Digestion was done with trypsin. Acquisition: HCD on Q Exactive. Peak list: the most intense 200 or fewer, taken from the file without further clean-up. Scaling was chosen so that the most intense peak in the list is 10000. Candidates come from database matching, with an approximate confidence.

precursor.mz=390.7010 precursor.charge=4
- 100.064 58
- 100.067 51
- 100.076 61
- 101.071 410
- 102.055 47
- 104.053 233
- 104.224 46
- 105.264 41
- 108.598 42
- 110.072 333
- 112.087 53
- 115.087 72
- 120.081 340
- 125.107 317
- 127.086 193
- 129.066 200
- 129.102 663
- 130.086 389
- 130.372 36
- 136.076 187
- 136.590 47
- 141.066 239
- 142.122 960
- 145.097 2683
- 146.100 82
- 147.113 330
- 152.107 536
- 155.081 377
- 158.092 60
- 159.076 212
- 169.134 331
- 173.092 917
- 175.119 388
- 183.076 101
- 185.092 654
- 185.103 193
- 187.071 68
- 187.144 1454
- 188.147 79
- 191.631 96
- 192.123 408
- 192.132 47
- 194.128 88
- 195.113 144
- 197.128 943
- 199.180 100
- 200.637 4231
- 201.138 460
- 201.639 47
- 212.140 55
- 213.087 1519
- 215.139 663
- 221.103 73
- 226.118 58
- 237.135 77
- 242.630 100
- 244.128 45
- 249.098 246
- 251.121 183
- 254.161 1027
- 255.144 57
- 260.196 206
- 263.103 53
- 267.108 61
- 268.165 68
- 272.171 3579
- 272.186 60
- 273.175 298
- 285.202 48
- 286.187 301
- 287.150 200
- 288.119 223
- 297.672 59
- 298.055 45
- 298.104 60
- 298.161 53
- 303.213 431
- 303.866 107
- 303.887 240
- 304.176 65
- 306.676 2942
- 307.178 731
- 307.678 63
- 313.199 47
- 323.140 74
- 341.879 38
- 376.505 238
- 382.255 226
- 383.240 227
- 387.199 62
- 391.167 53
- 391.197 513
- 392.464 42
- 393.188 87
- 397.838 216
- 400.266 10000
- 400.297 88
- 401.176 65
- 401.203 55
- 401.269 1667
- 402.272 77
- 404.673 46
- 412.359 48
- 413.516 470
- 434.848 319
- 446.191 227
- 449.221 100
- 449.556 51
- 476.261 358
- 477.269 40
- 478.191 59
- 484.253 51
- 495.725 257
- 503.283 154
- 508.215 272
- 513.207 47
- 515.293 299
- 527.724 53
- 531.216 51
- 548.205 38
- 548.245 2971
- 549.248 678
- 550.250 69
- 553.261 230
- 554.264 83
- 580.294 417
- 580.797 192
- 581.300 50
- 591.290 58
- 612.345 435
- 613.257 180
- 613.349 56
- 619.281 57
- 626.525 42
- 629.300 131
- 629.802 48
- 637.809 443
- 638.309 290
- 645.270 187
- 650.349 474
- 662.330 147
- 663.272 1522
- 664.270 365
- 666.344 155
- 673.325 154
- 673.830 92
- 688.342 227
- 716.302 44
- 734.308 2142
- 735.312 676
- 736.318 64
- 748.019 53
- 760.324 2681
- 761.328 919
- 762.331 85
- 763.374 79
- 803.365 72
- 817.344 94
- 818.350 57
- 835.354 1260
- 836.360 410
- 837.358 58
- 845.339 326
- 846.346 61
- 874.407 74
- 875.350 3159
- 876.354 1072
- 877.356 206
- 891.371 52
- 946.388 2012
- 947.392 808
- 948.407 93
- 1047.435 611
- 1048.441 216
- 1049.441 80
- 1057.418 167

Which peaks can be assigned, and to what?
imm E: 102.055
imm R-NH3: 112.087
imm F: 120.081
y1-H2O+: 129.102
y1-NH3+: 130.086
y1+: 147.113
a2+: 187.144
a2+ 13C: 188.147
y3-NH3++: 192.123
b2-H2O+: 197.128
y3++: 200.637
y3++ 13C: 201.138
y3++ 13C2: 201.639
b2+: 215.139
b3-H2O+: 268.165
y2-H2O+: 285.202
y2-NH3+: 286.187
internal TAD: 288.119
y5-H2O++: 297.672
y5-NH3++: 298.161
y2+: 303.213
y5++: 306.676
y5++ 13C: 307.178
y5++ 13C2: 307.678
y3-H2O+: 382.255
y3-NH3+: 383.240
y9+++: 387.199
y3+: 400.266
internal RED: 401.176
b4+: 401.203
y11+++: 449.221
y11+++ 13C: 449.556
y4+: 515.293
internal DFRE: 548.245
internal DFRE 13C: 549.248
internal DFRE 13C2: 550.250
y9++: 580.294
y9++ 13C: 580.797
y9++ 13C2: 581.300
y5+: 612.345
y5+ 13C: 613.349
y10++: 637.809
y10++ 13C: 638.309
y11++: 673.325
y11++ 13C: 673.830

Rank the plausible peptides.
LTADFREDPDPRK
Reliability: confident